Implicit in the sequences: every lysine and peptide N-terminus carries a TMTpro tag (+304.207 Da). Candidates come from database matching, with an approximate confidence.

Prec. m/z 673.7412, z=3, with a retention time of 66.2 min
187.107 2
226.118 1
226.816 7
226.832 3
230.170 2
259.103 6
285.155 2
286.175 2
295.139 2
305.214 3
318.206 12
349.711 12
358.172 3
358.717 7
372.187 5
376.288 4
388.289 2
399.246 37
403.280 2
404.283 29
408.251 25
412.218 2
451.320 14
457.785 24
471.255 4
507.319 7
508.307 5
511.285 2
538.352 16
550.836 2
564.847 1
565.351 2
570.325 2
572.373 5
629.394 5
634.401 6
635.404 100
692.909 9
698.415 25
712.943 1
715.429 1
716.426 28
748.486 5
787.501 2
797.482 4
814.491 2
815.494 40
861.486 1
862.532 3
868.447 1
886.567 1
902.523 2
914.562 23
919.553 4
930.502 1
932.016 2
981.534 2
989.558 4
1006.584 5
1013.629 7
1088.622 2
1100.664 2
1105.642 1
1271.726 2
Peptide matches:
  VPAGSVVVSGNLPSK (prob. 99%)
Modifications: only the fixed ones | Elemental formula: C78[13C]14H157N19[15N]4O26 | Monoisotopic mass: 2018.2021 Da | Precursor error: -0.2 ppm | Order not shown by the fragments: P2-A3
Peaks accounted for:
635.404,y3
815.494,b6
404.283,b1
716.426,b5
698.415,b5-H2O
914.562,b7
538.352,y2
451.320,y1
318.206,y3(2+)
1013.629,b8
259.103,internal-SGN
629.394,b4
1006.584,y7
748.486,y4
372.187,internal-SGNL
572.373,b3
797.482,b6-H2O
919.553,y6
376.288,a1
989.558,y7-NH3
358.172,internal-VSGN
305.214,tag ion
862.532,y5
187.107,internal-SV
1271.726,b11
787.501,a6
902.523,y6-NH3
1088.622,y8-NH3
511.285,internal-PAGSVV
1100.664,b9
285.155,internal-GNL
286.175,internal-SVV
412.218,internal-NLPS
226.118,internal-PAG
886.567,a7

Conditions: Digested with trypsin. The mass spectrometer was Orbitrap Fusion Lumos.